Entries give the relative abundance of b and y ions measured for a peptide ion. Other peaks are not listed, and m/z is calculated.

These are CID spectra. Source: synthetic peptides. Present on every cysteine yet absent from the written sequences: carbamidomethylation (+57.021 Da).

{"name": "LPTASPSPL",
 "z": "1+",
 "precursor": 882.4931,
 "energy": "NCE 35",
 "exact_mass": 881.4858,
 "msms": [[312.192,3,"b3+"],[316.187,8,"y3+"],[383.229,8,"b4+"],[413.239,64,"y4+"],[470.261,74,"b5+"],[500.271,39,"y5+"],[567.314,10,"b6+"],[571.309,10,"y6+"],[654.346,100,"b7+"],[672.356,8,"y7+"],[751.398,14,"b8+"],[769.409,36,"y8+"]]}

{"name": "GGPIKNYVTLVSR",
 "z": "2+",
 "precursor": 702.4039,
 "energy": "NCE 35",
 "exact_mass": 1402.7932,
 "msms": [[212.103,5,"b3+"],[262.151,3,"y2+"],[284.166,1,"b6++"],[325.187,11,"b4+"],[361.219,11,"y3+"],[415.232,2,"b8++"],[419.245,1,"y7++"],[453.282,4,"b5+"],[474.303,8,"y4+"],[476.267,1,"y8++"],[522.298,1,"b10++"],[540.314,19,"y9++"],[567.325,8,"b6+"],[571.832,5,"b11++"],[575.351,18,"y5+"],[596.856,3,"y10++"],[615.348,3,"b12++"],[645.382,33,"y11++"],[673.893,81,"y12++"],[674.420,82,"y6+"],[730.388,6,"b7+"],[829.457,6,"b8+"],[837.483,31,"y7+"],[930.504,2,"b9+"],[951.526,100,"y8+"],[1043.588,8,"b10+"],[1079.621,29,"y9+"],[1142.657,5,"b11+"],[1192.705,4,"y10+"],[1229.689,4,"b12+"]]}

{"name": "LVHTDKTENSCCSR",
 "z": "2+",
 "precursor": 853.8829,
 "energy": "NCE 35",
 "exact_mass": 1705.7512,
 "msms": [[350.219,13,"b3+"],[422.182,7,"y3+"],[566.293,25,"b5+"],[582.212,22,"y4+"],[628.753,13,"y10++"],[679.277,15,"y11++"],[747.807,100,"y12++"],[783.287,32,"y6+"],[912.330,10,"y7+"],[924.479,5,"b8+"],[1013.378,33,"y8+"],[1125.553,12,"b10+"],[1141.472,37,"y9+"],[1256.499,28,"y10+"],[1357.547,12,"y11+"]]}

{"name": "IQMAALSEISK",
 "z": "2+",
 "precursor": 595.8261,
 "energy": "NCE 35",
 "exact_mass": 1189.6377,
 "msms": [[234.145,3,"y2+"],[242.150,35,"b2+"],[282.155,1,"y5++"],[347.229,2,"y3+"],[373.190,11,"b3+"],[374.216,2,"y7++"],[444.228,7,"b4+"],[475.255,2,"y9++"],[476.271,6,"y4+"],[515.265,7,"b5+"],[539.284,9,"y10++"],[563.304,20,"y5+"],[628.349,7,"b6+"],[676.388,18,"y6+"],[715.381,2,"b7+"],[747.425,21,"y7+"],[818.462,29,"y8+"],[844.423,2,"b8+"],[949.502,100,"y9+"],[957.507,4,"b9+"],[1044.539,2,"b10+"],[1077.561,1,"y10+"]]}

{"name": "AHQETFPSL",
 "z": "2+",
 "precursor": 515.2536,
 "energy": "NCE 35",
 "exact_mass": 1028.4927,
 "msms": [[209.103,1,"b2+"],[219.134,4,"y2+"],[233.606,1,"b4++"],[284.130,1,"b5++"],[316.187,87,"y3+"],[337.162,1,"b3+"],[357.664,1,"b6++"],[406.190,10,"b7++"],[449.706,34,"b8++"],[463.255,12,"y4+"],[466.204,3,"b4+"],[564.303,2,"y5+"],[567.252,12,"b5+"],[693.345,1,"y6+"],[714.321,100,"b6+"],[811.373,2,"b7+"],[821.404,1,"y7+"],[898.405,9,"b8+"],[958.463,1,"y8+"]]}